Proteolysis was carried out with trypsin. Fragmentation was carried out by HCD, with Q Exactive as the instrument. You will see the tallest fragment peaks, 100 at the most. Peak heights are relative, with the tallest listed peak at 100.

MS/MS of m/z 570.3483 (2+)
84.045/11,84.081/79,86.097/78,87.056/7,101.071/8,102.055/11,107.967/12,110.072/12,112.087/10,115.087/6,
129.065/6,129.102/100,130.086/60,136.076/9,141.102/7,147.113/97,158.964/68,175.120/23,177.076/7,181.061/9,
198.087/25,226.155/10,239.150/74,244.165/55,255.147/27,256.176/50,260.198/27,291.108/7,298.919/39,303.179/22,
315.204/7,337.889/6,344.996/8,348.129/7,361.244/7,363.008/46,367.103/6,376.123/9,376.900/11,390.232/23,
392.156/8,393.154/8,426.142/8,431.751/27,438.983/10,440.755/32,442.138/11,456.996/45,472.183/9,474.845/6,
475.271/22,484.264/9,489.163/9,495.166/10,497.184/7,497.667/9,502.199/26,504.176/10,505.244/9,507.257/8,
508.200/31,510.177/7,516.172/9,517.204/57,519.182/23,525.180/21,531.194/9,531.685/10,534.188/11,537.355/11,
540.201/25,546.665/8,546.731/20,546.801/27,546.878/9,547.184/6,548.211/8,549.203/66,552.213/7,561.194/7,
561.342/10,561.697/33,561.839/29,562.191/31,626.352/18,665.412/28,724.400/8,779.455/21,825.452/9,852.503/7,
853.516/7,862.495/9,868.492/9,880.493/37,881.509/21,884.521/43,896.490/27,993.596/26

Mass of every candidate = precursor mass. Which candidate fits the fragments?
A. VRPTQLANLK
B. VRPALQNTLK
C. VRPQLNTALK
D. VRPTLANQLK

B (VRPALQNTLK). Matching the b and y ions to the spectrum gives 7 for A, 12 for B, 7 for C and 7 for D.

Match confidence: firm
Assignments: 84.045 (Q-17 immonium), 84.081 (K-17 immonium), 86.097 (L/I immonium), 87.056 (N immonium), 101.071 (Q immonium), 112.087 (R-17 immonium), 129.102 (y1-18), 130.086 (y1-17), 147.113 (y1), 239.150 (b2-17), 256.176 (b2), 260.198 (y2), 361.244 (y3), 390.232 (b7^2), 431.751 (b8-18^2), 440.755 (b8^2), 537.355 (b5), 561.342 (precursor-18^2), 561.839 (precursor-17^2), 665.412 (b6), 779.455 (b7), 852.503 (a8), 862.495 (b8-18), 880.493 (b8), 884.521 (y8), 993.596 (b9)